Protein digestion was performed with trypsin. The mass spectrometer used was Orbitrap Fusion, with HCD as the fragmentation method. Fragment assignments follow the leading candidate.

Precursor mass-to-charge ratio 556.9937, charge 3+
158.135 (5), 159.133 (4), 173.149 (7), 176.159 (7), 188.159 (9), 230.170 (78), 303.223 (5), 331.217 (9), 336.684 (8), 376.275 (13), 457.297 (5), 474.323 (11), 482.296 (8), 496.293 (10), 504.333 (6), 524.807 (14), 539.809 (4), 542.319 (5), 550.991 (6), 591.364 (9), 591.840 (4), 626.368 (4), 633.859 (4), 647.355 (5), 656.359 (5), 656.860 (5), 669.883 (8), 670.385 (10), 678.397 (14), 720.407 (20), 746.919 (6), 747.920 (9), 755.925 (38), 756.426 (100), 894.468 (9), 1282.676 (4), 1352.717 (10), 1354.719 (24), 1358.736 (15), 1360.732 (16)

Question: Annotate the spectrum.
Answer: 376.275: y1 +K[+229.1629]; 504.333: y2 +Q; 591.364: y3 +S; 678.397: y4 +S; 894.468: y6 +SE; 626.368: y7^2+ +K[+229.1629]; 669.883: y8^2+ +S; 331.217: b1 +[+229.1629]-T; 496.293: b5^2+; 539.809: b6^2+ +S; 647.355: b8^2+ +SQ; 303.223: a1; 550.991: p-H2O^3+; 230.170: intact tag; 670.385: y8^2+ iso1

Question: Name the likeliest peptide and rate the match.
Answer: [+229.1629]-TSK[+229.1629]SESSQK[+229.1629] (prob. 99%)

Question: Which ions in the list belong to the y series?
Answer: y1, y2, y3, y4, y6, y7 and y8.

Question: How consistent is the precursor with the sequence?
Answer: Theoretical m/z = 556.9960, thus error = -4.2 ppm.